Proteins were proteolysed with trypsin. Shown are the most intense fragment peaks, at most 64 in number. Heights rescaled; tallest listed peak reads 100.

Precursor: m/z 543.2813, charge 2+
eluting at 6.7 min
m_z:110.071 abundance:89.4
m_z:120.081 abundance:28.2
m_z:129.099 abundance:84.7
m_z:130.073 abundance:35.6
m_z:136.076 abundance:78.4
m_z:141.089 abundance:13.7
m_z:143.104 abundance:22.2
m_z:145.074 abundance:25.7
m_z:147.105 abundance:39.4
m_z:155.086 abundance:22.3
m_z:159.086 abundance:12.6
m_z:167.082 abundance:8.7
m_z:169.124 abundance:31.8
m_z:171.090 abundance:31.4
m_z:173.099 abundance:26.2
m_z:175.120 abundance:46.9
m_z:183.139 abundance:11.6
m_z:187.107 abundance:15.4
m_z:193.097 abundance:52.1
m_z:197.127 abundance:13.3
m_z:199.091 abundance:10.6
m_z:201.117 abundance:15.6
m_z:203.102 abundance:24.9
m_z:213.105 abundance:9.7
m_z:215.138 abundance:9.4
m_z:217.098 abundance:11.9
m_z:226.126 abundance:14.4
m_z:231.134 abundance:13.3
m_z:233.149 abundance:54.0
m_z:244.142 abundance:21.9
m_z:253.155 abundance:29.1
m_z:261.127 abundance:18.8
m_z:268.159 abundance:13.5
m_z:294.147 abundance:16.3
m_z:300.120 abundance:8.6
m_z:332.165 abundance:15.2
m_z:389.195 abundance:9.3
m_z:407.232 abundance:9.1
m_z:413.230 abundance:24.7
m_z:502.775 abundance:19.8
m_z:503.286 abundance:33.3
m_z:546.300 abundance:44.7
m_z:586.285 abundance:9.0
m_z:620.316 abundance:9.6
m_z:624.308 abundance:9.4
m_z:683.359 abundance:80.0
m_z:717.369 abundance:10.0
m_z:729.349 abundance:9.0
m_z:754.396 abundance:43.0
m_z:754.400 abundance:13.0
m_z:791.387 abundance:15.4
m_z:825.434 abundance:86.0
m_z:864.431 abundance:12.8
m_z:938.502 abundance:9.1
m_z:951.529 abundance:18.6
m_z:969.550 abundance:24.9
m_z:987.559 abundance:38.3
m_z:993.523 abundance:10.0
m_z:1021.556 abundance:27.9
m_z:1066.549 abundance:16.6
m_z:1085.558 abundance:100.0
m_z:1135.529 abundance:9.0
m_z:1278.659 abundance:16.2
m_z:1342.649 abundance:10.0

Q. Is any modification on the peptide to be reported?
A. Yes, it bears oxidation on M1.

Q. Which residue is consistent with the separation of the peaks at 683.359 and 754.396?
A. The gap equals 71.037 and corresponds to alanine (A), which has a residue mass of 71.037.

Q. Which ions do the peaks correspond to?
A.
175.120	y1
546.300	y5
683.359	y6
754.396	y7
825.434	y8
261.127	b2
332.165	b3
197.127	b2-CH4SO
1085.558	parent
110.071	imm H

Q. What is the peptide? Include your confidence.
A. M[+15.9949]IAAHGNSLR (0.99)